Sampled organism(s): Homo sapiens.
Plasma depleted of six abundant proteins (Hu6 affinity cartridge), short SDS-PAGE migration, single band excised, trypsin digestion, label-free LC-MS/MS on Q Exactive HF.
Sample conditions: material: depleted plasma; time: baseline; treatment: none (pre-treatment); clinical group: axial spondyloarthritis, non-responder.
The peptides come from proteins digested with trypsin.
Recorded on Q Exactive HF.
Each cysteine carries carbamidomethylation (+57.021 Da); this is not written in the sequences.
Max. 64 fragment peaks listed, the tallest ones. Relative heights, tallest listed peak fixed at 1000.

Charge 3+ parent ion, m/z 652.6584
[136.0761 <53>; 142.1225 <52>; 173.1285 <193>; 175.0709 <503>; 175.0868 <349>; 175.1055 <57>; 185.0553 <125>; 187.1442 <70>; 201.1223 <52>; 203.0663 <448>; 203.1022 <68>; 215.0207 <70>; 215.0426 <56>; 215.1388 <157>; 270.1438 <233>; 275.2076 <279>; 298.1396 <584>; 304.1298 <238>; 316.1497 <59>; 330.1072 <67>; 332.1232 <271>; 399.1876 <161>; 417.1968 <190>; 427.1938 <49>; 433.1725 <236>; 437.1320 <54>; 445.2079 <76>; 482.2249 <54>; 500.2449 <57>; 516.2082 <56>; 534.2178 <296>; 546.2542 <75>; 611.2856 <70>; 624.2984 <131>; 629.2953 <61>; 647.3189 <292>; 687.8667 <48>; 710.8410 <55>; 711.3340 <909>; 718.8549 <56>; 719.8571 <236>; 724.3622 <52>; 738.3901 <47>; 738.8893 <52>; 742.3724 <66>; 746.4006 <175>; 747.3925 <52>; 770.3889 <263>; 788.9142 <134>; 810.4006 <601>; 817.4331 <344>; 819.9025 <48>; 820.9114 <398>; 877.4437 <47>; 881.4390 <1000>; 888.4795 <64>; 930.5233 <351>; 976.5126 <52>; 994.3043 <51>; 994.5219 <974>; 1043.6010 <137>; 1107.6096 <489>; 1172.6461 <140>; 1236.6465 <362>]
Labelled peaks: 275.2076 is y(2) +KK, 624.2984 is y(5) +M(+15.99)SD, 711.3340 is y(6) +S, 810.4006 is y(7) +V, 881.4390 is y(8) +A, 994.5219 is y(9) +L, 1107.6096 is y(10) +I, 1236.6465 is y(11) +E, 770.3889 is y(13)++ +TW(+15.99), 820.9114 is y(14)++ +T, 203.0663 is b(2) +DS, 316.1497 is b(3) +I, 417.1968 is b(4) +T, 746.4006 is y(7)-CH4SO, 930.5233 is y(9)-CH4SO, 976.5126 is y(9)-H2O, 1043.6010 is y(10)-CH4SO, 1172.6461 is y(11)-CH4SO, 738.3901 is y(13)-CH4SO++, 788.9142 is y(14)-CH4SO++, 185.0553 is b(2)-H2O, 298.1396 is b(3)-H2O, 399.1876 is b(4)-H2O, 175.0709 is a(2), 173.1285 is internal SI-CO, 175.1055 is internal TT-CO, 187.1442 is internal IT-CO, 201.1223 is internal SI, 203.1022 is internal TT, 215.1388 is internal IT, 304.1298 is internal TW(+15.99), 332.1232 is internal W(+15.99)E, 427.1938 is internal W(+15.99)EI-H2O, 433.1725 is internal TW(+15.99)E, 437.1320 is internal SM(+15.99)SD, 445.2079 is internal W(+15.99)EI, 534.2178 is internal TTW(+15.99)E, 546.2542 is internal TW(+15.99)EI, 738.8893 is y(13)-CH4SO++ 13C
Likeliest peptide: DSITTW(+15.99)EILAVSM(+15.99)SDKK
Match confidence: 0.75
Neutral mass: 1954.953 Da